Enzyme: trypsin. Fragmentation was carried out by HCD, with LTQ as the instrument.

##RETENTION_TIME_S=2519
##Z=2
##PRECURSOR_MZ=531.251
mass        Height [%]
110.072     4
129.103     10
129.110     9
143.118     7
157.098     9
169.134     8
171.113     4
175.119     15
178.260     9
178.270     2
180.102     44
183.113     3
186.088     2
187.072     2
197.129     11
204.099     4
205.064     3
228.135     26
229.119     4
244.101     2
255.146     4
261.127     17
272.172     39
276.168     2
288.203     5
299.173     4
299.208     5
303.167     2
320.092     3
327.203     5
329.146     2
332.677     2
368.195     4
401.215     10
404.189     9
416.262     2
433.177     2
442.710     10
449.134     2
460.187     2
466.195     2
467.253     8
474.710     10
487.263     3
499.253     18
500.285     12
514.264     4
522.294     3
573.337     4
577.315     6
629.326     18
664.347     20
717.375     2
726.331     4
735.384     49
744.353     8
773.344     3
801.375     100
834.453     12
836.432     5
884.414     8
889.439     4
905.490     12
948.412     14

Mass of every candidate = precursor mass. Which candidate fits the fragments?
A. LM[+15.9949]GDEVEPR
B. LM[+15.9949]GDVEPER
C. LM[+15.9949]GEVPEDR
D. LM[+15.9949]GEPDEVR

The answer is LM[+15.9949]GDEVEPR, option A.

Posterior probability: 99%
Peak identities: 801.38 y7; 272.17 y2; 629.33 y5; 499.25 prec-CH4SO 2+; 261.13 b2; 175.12 y1; 948.41 y8; 500.29 y4; 197.13 b2-CH4SO; 442.71 y8-CH4SO 2+; 474.71 y8 2+; 401.22 y3; 884.41 y8-CH4SO; 744.35 y6; 255.15 y2-NH3; 726.33 b7-CH4SO; 320.09 internal M[+15.9949]GD; 466.20 y8-NH3 2+; 449.13 internal M[+15.9949]GDE; 433.18 b4